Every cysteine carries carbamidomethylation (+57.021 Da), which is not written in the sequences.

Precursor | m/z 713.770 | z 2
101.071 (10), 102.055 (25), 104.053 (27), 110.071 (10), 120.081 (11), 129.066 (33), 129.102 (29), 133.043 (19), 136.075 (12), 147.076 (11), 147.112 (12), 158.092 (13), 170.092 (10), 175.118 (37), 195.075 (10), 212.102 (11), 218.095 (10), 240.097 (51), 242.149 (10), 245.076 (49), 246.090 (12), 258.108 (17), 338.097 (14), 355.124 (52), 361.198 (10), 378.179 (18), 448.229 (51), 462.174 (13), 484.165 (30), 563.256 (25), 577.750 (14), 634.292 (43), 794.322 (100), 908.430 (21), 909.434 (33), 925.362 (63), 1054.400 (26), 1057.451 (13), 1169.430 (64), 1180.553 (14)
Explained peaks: 175.118 is y1, 361.198 is y2, 448.229 is y3, 563.256 is y4, 634.292 is y5, 794.322 is y6, 925.362 is y7, 1054.400 is y8, 1169.430 is y9, 258.108 is b2, 158.092 is y1-NH3, 240.097 is b2-H2O, 355.124 is b3-H2O, 484.165 is b4-H2O, 102.055 is a1, 245.076 is int. DE, 101.071 is imm. Q, 104.053 is imm. M, 133.043 is imm. C(cam)
Rank 1: EQDEMCADSWR, almost certain, 99%
Chemical formula: C56H83N17O23S2 | Monoisotopic mass: 1425.5289 Da | Backbone bonds with an ion: 9 of 10 | Precursor neutral mass: 1425.525 Da

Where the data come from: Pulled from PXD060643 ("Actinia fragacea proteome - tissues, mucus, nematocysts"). The origin of the sample is Actinia fragacea. Peptides were generated by digestion with trypsin. The measurements were made on Q Exactive HF.